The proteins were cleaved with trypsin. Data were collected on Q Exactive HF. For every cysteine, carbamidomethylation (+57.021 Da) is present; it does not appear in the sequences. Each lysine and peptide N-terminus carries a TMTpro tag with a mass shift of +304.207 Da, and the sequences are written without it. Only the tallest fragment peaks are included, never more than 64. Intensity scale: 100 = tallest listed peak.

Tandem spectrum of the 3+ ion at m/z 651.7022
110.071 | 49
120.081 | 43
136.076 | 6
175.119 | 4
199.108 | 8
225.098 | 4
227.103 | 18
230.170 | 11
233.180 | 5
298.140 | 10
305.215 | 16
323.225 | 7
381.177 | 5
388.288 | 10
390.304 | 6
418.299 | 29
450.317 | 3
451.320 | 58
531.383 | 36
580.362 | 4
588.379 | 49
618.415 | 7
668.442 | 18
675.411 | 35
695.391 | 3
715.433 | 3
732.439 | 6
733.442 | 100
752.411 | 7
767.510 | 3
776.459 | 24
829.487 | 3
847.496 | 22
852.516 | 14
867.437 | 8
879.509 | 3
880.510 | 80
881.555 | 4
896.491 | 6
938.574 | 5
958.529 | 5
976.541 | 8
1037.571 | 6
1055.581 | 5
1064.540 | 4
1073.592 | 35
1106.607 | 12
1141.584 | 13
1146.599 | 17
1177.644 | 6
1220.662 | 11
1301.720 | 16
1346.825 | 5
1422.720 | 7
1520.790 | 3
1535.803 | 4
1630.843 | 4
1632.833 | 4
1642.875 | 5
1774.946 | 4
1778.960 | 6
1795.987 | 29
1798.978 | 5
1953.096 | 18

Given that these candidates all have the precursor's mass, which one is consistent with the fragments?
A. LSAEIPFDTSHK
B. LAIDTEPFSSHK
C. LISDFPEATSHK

Best fit: C

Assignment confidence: high
Ion assignments: 451.320 y1, 588.379 y2, 675.411 y3, 776.459 y4, 847.496 y5, 976.541 y6, 1073.592 y7, 1220.662 y8, 1422.720 y10, 1535.803 y11, 418.299 b1, 531.383 b2, 618.415 b3, 733.442 b4, 880.510 b5, 1106.607 b7, 1177.644 b8, 829.487 y5-H2O, 958.529 y6-H2O, 1055.581 y7-H2O, 715.433 b4-H2O, 390.304 a1, 852.516 a5, 1953.096 parent, 199.108 int(PE-CO), 225.098 int(SH), 227.103 int(PE), 298.140 int(PEA), 110.071 H immonium, 120.081 F immonium, 305.215 intact tag